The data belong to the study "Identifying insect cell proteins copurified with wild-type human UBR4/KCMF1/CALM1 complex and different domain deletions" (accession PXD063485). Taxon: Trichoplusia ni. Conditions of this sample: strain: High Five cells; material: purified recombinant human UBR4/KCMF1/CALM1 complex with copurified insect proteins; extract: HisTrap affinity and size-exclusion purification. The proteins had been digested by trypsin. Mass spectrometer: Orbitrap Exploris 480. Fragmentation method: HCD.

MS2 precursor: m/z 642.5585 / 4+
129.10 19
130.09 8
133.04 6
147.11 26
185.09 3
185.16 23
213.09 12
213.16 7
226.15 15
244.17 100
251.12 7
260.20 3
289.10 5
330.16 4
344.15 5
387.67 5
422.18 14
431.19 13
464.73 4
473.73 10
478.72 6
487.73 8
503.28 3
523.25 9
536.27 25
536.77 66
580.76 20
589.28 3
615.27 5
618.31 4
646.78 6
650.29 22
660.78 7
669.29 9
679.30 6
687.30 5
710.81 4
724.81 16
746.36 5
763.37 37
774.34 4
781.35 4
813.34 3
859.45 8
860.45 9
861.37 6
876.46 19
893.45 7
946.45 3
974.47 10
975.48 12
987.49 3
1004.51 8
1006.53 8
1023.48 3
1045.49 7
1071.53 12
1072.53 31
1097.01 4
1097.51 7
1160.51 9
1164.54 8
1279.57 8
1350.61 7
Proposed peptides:
1. MFDRHSSLADC(cam)QIINYRTDPK - 99%
Mods: carbamidomethylation on C11
Calculated mass: 2566.2057 Da
Matched intensity: 48%
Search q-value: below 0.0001
Organism: Trichoplusia ni
Order taken from the database: M1-H5, N15-D19
Matched peaks: 244.17 y2, 147.11 y1, 580.76 b10^2+, 129.10 y1-H2O, 724.81 b12^2+, 226.15 y2-H2O, 422.18 b7-H2O^2+, 431.19 b7^2+, 213.09 int. DP, 1160.51 b10, 523.25 b9^2+, 669.29 b5-H2O, 1006.53 y8, 487.73 b8^2+, 130.09 y1-NH3, 251.12 a2, 893.45 y7, 660.78 b11^2+, 1045.49 b9, 478.72 b8-H2O^2+, 861.37 b7, 133.04 Imm-C(cam), 687.30 b5, 387.67 b6^2+, 289.10 int. C(cam)Q, 344.15 b5^2+, 781.35 b13^2+, 774.34 b6, 185.09 int. DP-CO